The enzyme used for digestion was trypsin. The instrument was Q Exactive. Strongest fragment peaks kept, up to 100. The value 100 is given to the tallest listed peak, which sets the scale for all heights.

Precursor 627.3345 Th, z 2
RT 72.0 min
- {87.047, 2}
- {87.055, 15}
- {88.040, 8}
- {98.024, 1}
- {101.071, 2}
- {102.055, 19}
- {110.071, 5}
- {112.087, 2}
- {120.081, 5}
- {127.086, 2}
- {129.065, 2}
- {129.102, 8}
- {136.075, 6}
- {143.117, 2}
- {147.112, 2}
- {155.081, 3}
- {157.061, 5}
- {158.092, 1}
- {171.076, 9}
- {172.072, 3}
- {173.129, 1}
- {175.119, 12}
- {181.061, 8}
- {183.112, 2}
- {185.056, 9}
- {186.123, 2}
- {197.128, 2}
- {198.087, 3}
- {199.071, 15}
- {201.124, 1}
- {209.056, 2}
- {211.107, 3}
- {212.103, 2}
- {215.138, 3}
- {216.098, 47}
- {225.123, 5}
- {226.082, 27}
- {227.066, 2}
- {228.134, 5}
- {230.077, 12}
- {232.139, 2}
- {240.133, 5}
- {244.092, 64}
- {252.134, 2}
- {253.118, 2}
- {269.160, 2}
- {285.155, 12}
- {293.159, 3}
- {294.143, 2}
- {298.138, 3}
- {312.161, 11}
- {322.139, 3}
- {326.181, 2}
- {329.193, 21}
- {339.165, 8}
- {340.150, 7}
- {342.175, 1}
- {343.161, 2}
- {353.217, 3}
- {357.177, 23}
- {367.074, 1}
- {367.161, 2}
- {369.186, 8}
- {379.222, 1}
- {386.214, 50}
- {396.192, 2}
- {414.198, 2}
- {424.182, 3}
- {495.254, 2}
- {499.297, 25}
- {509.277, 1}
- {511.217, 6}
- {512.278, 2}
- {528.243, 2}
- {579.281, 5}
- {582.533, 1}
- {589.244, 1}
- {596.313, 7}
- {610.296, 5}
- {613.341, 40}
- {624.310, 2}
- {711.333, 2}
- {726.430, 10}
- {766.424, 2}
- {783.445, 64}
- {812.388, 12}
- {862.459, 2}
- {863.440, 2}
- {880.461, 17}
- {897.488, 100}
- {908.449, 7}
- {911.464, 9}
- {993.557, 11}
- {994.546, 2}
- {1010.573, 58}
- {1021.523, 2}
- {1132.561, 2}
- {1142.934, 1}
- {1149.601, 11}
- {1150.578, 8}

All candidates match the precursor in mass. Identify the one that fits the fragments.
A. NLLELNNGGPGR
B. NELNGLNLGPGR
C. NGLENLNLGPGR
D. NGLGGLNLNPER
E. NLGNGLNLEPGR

Final answer: B, NELNGLNLGPGR. Number of matched b and y ions: 5 for A, 13 for B, 11 for C, 5 for D and 5 for E.

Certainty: secure, 99%
Identified fragments: 175.12 -> y(1); 232.14 -> y(2); 329.19 -> y(3); 386.21 -> y(4); 499.30 -> y(5); 613.34 -> y(6); 726.43 -> y(7); 783.45 -> y(8); 897.49 -> y(9); 1010.57 -> y(10); 244.09 -> b(2); 357.18 -> b(3); 528.24 -> b(5); 158.09 -> y(1)-NH3; 369.19 -> y(4)-NH3; 596.31 -> y(6)-NH3; 766.42 -> y(8)-NH3; 880.46 -> y(9)-NH3; 226.08 -> b(2)-H2O; 227.07 -> b(2)-NH3; 339.17 -> b(3)-H2O; 340.15 -> b(3)-NH3; 511.22 -> b(5)-NH3; 908.45 -> b(9)-NH3; 87.06 -> a(1); 216.10 -> a(2); 127.09 -> int(GP-CO); 155.08 -> int(GP); 172.07 -> int(NG); 212.10 -> int(GPG); 228.13 -> int(LN); 285.16 -> int(LNG); 414.20 -> int(ELNG); 102.06 -> imm E; 112.09 -> imm R-NH3